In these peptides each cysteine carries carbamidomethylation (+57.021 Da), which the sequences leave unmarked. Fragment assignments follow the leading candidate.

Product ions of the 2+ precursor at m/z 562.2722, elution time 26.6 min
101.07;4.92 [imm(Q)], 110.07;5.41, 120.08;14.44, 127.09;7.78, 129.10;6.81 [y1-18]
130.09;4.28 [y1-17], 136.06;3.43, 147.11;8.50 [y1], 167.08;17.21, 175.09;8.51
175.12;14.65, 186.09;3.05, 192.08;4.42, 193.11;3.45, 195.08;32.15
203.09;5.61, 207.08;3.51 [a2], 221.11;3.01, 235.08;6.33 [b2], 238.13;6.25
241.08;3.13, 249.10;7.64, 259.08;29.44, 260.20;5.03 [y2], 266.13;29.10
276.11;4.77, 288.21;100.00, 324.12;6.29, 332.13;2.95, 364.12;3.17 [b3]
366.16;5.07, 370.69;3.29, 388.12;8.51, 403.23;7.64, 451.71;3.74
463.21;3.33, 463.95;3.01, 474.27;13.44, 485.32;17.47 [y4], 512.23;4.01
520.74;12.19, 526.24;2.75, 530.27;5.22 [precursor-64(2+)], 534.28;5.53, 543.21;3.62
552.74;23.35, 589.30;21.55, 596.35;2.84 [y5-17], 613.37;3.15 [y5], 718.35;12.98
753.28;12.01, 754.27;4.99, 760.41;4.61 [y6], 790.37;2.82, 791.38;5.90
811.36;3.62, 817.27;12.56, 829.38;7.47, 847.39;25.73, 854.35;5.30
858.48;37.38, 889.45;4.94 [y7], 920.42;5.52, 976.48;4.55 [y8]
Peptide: M[Oxidation]SEM[Oxidation]QPQLK, probability 90%
Elemental formula: C45H78N12O17S2
Monoisotopic mass: 1122.5049 Da
Precursor error: +22.2 ppm
Bond coverage: 7 of 8
Source protein: Membrane protein insertase YidC (yidC, A0AAW9JVY3)
Protein positions: 88-96
Protein's organism: Carnobacterium maltaromaticum
Precursor neutral mass: 1122.530 Da
Probably mixed in: QM[Oxidation]EEDADIR, 2+, precursor 561.75. Ions: y1 175.12, b2 276.11, y2 288.21, y3 403.23, y4 474.27, y5 589.30, y6 718.35, y7 847.39

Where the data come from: Sample conditions: material: bacterial cells; medium: meat simulation medium; time: exponential growth phase. Enzyme: trypsin. Setup: Q Exactive HF-X, HCD.